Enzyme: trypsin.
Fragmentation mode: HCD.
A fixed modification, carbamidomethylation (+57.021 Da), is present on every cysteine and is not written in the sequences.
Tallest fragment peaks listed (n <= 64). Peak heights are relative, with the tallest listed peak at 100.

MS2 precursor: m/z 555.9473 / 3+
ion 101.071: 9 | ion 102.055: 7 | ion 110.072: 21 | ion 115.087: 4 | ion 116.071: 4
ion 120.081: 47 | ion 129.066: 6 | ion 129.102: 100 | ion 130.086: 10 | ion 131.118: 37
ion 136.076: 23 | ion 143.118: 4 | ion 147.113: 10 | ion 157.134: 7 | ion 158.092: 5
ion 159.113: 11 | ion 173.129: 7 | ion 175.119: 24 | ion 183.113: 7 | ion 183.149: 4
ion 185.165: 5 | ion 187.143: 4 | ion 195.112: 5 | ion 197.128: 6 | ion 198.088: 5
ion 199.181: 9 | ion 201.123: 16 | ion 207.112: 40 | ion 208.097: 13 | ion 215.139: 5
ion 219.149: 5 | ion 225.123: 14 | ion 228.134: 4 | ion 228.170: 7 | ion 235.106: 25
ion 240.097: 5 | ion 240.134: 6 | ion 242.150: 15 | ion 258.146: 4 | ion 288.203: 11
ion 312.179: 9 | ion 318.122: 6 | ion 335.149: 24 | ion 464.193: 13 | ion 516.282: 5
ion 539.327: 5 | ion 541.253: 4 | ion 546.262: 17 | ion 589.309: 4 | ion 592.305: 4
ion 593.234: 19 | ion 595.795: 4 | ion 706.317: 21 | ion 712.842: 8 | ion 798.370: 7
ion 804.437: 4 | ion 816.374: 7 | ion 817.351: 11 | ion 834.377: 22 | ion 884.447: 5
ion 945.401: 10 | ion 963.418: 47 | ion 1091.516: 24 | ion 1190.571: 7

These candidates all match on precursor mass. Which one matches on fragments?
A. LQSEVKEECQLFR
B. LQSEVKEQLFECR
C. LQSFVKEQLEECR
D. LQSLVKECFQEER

C - LQSFVKEQLEECR.

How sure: very high
Assigned peaks:
* 175.119 = y(1)
* 335.149 = y(2)
* 464.193 = y(3)
* 593.234 = y(4)
* 706.317 = y(5)
* 834.377 = y(6)
* 963.418 = y(7)
* 1091.516 = y(8)
* 546.262 = y(8)²⁺
* 1190.571 = y(9)
* 595.795 = y(9)²⁺
* 712.842 = y(11)²⁺
* 242.150 = b(2)
* 158.092 = y(1)-NH3
* 318.122 = y(2)-NH3
* 816.374 = y(6)-H2O
* 817.351 = y(6)-NH3
* 945.401 = y(7)-H2O
* 225.123 = b(2)-NH3
* 207.112 = internal SF-CO
* 228.170 = internal VK
* 235.106 = internal SF
* 240.134 = internal KE-H2O
* 258.146 = internal KE
* 101.071 = imm(Q)
* 102.055 = imm(E)
* 120.081 = imm(F)